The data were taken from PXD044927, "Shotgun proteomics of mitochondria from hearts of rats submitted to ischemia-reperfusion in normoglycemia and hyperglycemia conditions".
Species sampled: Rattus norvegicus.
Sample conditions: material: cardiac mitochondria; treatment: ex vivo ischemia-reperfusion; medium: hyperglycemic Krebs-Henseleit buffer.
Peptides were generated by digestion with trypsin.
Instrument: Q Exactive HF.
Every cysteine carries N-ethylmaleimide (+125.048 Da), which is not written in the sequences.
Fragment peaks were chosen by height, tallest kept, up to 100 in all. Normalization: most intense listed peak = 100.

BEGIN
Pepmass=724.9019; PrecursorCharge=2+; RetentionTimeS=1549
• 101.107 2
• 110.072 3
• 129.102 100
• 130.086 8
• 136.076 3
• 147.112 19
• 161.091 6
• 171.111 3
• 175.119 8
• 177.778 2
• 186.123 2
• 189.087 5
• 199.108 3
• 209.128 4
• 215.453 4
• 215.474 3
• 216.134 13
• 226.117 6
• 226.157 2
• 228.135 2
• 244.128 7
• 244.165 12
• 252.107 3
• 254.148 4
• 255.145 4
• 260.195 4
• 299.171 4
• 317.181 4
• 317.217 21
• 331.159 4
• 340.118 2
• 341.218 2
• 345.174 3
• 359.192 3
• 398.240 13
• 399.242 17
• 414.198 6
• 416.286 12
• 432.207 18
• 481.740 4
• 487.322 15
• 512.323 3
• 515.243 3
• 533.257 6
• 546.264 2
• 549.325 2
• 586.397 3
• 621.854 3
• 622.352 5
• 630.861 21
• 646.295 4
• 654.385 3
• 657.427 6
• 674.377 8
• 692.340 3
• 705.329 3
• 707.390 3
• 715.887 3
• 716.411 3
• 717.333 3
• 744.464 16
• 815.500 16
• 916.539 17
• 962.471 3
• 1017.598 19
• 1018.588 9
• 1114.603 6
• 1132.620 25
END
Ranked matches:
* TSKDTTASAVAVGLK: 0.99
Mods: none
Calculated monoisotopic mass: 1447.7882 Da
Precursor error: +0.7 ppm
Cleavages seen: 14 of 14
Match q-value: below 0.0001
Source protein: Trifunctional enzyme subunit alpha, mitochondrial (Hadha, Q64428)
Taxon: Rattus norvegicus
Neutral mass: 1447.789 Da
Residues the ladder does not order: none
Explained peaks: 129.10: y1-H2O | 1132.62: y12 | 630.86: y13^2 | 317.22: y3 | 147.11: y1 | 1017.60: y11 | 432.21: b4 | 916.54: y10 | 399.24: y9-H2O^2 | 815.50: y9 | 744.46: y8 | 487.32: y5 | 216.13: internal SK | 416.29: y4 | 130.09: y1-NH3 | 674.38: y14^2 | 244.13: internal KD | 414.20: b4-H2O | 657.43: y7 | 533.26: b5 | 1114.60: y12-H2O | 161.09: a2 | 189.09: b2 | 622.35: y13-NH3^2 | 331.16: internal SKD | 317.18: b3 | 260.20: y2 | 299.17: b3-H2O | 481.74: b10^2 | 715.89: p-H2O^2 | 171.11: internal AV | 515.24: b5-H2O | 621.85: y13-H2O^2 | 345.17: internal KDT | 586.40: y6 | 705.33: b7 | 962.47: b10 | 341.22: internal AVAV | 101.11: immonium K | 228.14: internal AVG